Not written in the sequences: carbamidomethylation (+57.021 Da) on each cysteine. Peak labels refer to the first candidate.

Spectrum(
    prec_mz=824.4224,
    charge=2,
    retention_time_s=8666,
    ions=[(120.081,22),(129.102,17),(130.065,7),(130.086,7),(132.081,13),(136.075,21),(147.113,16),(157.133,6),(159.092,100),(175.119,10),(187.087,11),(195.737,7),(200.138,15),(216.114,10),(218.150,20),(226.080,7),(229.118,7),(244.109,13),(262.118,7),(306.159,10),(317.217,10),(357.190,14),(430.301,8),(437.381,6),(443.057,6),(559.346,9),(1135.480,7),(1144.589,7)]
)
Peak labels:
mz,ion
147.113,y1
218.150,y2
317.217,y3
430.301,y4
559.346,y5
1144.589,y10
357.190,b3
129.102,y1-H2O
130.086,y1-NH3
200.138,y2-H2O
216.114,internal GW-CO
229.118,internal EV
244.109,internal GW
262.118,internal FN
120.081,imm. F
159.092,imm. W
Assignment: LGWFNQDEVELVAK (0.99)
Mods: none
Calculated mass: 1646.8304 Da
Precursor mass error: -0.1 ppm
Bonds covered: 7 of 13
Precursor neutral mass: 1646.830 Da

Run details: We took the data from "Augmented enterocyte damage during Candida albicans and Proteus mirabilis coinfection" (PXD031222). Species in the dataset: Candida albicans and Proteus mirabilis HI4320. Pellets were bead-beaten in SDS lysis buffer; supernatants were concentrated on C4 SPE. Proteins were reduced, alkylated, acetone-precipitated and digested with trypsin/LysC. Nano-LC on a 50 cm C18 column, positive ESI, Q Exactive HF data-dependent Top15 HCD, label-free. Recorded for this sample: strain: HI4320; medium: KBM cell culture medium; treatment: none (unconditioned medium); time: 5 h. The protease used was trypsin. MS used: Q Exactive HF.